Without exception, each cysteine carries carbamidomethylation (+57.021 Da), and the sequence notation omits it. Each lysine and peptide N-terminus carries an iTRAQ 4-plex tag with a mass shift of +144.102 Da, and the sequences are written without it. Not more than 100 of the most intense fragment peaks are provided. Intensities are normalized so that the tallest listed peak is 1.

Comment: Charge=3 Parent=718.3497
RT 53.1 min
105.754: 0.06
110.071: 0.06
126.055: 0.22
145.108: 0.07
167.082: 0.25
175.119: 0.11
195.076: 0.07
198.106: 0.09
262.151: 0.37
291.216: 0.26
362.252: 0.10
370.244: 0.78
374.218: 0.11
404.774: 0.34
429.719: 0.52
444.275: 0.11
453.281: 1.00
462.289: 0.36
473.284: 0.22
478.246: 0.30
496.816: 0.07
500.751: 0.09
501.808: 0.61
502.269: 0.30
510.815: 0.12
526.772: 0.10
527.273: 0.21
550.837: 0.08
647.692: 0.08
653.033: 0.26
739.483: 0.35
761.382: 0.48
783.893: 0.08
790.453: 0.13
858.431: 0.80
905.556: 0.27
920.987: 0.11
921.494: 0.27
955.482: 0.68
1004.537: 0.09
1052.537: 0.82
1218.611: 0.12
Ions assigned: {"1052.54": "y10", "858.43": "y8", "370.24": "b4-98^2", "955.48": "y9", "429.72": "y8^2", "761.38": "y7", "262.15": "y2", "739.48": "b4-98", "502.27": "b6-98^2", "478.25": "y9^2", "1218.61": "y12-98", "175.12": "y1", "526.77": "y10^2", "145.11": "whole tag"}
Sequence: RKPS(ph)PS(ph)PPPPTATESR - strong
PTMs: phosphorylation on S4 and phosphorylation on S6
Elemental formula: C81[13C]6H147N25[15N]2O32P2
Precursor mass error: -2.3 ppm
Explained intensity: 50%
Bonds covered: 6 of 15
Taxon: Mus musculus
Measured neutral mass: 2152.027 Da
Order taken from the database: R1-S6, P10-E14

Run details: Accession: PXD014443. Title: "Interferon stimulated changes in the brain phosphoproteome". The sample derives from Mus musculus. Conditions of this sample: material: primary astrocytes; extract: singly phosphorylated peptides; fraction: 2. Proteins were digested with trypsin. Instrument | Q Exactive.